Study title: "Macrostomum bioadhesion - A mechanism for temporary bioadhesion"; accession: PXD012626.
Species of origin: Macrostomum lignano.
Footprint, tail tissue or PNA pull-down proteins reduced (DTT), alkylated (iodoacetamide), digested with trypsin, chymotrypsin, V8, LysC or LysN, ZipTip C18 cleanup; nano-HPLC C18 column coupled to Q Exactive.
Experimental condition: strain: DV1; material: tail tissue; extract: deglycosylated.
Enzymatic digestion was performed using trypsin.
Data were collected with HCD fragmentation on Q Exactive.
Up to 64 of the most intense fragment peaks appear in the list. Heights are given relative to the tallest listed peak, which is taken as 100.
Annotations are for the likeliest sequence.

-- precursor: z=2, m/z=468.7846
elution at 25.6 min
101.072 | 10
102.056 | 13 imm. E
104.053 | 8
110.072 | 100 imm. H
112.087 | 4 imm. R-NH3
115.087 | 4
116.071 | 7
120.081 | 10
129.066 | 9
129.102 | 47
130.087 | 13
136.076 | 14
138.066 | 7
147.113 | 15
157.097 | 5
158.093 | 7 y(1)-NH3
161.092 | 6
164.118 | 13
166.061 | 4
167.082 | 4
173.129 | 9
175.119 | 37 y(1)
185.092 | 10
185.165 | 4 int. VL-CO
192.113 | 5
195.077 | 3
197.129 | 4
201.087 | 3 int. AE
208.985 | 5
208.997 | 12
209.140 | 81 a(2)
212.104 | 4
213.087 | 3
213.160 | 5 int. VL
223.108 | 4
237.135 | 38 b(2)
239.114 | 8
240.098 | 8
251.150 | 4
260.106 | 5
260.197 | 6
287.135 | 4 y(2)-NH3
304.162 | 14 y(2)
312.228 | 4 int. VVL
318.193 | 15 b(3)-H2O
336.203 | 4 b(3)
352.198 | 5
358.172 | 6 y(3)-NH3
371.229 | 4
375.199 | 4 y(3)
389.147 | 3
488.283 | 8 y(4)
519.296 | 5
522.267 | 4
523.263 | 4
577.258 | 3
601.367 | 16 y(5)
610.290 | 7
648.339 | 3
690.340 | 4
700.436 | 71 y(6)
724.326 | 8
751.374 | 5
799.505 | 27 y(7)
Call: HVVLIAER
Assignment confidence: 0.99
Modifications: none
Calculated mass: 935.5553 Da
Precursor error: -0.6 ppm
Matched intensity: 59%
Order taken from the database: none